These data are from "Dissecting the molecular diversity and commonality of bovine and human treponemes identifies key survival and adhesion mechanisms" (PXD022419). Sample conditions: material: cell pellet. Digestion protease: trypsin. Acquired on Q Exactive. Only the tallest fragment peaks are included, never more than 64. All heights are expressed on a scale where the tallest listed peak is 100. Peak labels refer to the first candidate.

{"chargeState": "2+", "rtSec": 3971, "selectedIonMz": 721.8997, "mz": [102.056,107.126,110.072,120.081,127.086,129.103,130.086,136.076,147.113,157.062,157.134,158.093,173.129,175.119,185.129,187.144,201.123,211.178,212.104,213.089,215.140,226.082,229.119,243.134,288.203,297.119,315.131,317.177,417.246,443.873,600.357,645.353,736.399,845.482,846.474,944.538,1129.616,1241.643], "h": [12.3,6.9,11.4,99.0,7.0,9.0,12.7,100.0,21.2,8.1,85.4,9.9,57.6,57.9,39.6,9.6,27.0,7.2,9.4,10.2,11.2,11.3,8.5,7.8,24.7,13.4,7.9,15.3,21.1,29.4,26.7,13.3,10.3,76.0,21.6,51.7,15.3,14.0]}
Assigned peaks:
157.134 → a2
845.482 → y7
175.119 → y1
173.129 → internal-SI-CO
944.538 → y8
185.129 → b2
201.123 → internal-SI
288.203 → y2
417.246 → y3
1129.616 → y10
1241.643 → y11-NH3
297.119 → internal-ENA-H2O
645.353 → y5
102.056 → E immonium
215.140 → internal-LE-CO
158.093 → y1-NH3
229.119 → internal-LD
315.131 → internal-ENA
243.134 → internal-LE
Proposed sequence: ALENAVSILDEIR
How sure: 99%
Mods: none; Monoisotopic mass: 1441.7777 Da; Precursor error: +5.0 ppm; Intensity explained: 57%; Cleavages seen: 8 of 12; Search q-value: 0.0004; Protein match: Exonuclease SbcC (HMPREF9195_00400, A0AA87NNE3); Residues: 1017-1029; Order not shown by the fragments: A1-L2, N4-A5, S7-I8, L9-D10